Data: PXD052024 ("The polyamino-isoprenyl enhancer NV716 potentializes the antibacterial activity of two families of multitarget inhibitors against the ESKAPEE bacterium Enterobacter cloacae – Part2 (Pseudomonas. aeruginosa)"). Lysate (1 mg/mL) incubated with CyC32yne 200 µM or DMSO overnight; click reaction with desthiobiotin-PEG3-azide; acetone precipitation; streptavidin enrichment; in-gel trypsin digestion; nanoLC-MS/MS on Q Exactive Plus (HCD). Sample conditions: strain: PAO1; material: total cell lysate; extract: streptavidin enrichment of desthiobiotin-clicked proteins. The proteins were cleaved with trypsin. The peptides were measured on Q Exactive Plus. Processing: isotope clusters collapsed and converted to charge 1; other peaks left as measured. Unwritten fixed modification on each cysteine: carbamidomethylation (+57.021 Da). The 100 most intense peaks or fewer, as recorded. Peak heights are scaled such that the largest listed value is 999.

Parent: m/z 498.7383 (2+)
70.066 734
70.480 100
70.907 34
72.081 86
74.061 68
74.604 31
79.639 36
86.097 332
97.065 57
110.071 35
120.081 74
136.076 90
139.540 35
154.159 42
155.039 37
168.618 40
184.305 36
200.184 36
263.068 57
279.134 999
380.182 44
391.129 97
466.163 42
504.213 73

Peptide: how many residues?
Its length is 9 residues.

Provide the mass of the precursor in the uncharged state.
Neutral mass: 995.462 Da; formula: (m/z − 1.00728) × 2.

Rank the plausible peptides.
DM(ox)AGLLTPY (confidence 0.99)

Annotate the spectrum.
279.134 (y2); 380.182 (y3); 263.068 (b2); 391.129 (b4); 504.213 (b5); 70.066 (imm P); 74.061 (imm T); 86.097 (imm L/I); 136.076 (imm Y)

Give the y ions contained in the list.
y2 and y3.

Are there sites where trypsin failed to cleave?
None were missed.

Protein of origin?
2-oxoglutarate carboxylase large subunit (cfiA, A0A072ZGL4), residues 181 to 189; number of other genes with the same peptide: 3.

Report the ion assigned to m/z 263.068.
At m/z 263.068 the ion is b2, which denotes the first 2 residues (DM), charge 1+.